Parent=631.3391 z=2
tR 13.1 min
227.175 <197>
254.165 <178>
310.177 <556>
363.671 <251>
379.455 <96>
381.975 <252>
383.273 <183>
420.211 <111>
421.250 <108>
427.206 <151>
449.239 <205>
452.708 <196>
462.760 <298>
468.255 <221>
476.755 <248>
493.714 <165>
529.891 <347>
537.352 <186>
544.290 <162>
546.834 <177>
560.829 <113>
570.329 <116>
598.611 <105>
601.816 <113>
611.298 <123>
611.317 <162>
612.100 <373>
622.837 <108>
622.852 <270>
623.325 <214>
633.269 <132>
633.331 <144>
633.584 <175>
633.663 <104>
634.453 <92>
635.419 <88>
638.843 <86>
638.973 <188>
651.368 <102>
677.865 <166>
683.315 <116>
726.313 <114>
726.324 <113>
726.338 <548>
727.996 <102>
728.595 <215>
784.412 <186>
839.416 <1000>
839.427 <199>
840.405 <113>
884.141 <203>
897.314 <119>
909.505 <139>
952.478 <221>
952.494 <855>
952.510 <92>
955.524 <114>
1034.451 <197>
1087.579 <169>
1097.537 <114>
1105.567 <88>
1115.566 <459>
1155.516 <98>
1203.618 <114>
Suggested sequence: RPGHYDILYK 99%
PTMs: none; Precursor mass error: +1.7 ppm; Bond coverage: 7 of 9; Source protein: Ubiquitin thioesterase OTUB1 (Otub1, Q7TQI3); Protein positions: 262-271; Taxon: Mus musculus; Precursor neutral mass: 1260.664 Da
Fragment ions: y2 (310.177) | y5 (651.368) | y9 (1105.567) | b2 (254.165) | b5 (611.298) | b6 (726.338) | b6++ (363.671) | b7 (839.416) | b7++ (420.211) | b8 (952.494) | b8++ (476.755) | b9 (1115.566) | y9-H2O (1087.579) | y9-H2O++ (544.290) | b9-H2O (1097.537) | PGHYDI internal (683.315)

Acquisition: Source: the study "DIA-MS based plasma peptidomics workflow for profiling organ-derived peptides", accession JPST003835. Source organism: Mus musculus. Recorded for this sample: material: liver; extract: endogenous peptide extract. Enzyme field: none; sample not digested. The mass spectrometer was timsTOF HT.